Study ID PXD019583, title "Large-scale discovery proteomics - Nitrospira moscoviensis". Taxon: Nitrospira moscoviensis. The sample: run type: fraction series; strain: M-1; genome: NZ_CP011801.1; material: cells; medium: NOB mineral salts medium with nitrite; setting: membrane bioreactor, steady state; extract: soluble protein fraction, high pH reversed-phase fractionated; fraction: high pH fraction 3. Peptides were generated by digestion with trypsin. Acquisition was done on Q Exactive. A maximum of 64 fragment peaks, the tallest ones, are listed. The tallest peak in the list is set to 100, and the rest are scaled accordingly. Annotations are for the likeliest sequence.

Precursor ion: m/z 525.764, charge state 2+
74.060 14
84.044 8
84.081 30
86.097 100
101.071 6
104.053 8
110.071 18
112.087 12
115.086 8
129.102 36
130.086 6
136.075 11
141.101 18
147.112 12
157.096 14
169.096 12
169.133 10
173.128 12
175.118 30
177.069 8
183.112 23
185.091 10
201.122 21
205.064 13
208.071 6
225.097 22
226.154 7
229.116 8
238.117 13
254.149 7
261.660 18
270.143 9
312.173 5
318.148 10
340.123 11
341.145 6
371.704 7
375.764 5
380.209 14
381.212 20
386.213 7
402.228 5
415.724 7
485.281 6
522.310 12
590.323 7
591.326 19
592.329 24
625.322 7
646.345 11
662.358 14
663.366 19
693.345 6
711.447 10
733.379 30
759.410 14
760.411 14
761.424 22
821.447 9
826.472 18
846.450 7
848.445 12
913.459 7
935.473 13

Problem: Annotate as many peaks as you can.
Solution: 175.118 (y1 +R) | 646.345 (y5) | 733.379 (y6 +S) | 205.064 (b2 +M(ox)G) | 318.148 (b3 +L) | 254.149 (b3-CH4SO) | 177.069 (a2) | 74.060 (imm T) | 84.044 (imm E-H2O) | 86.097 (imm L/I) | 101.071 (imm Q) | 104.053 (imm M) | 112.087 (imm R-NH3)

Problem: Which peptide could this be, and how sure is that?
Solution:
* M(ox)GLSTEQIR, 0.98
Likely co-fragmented peptide: SHDLLVGPGR (2+, m/z 525.79): 225.097 (b2) | 340.123 (b3) | 386.213 (y4) | 485.281 (y5) | 711.447 (y7) | 826.472 (y8)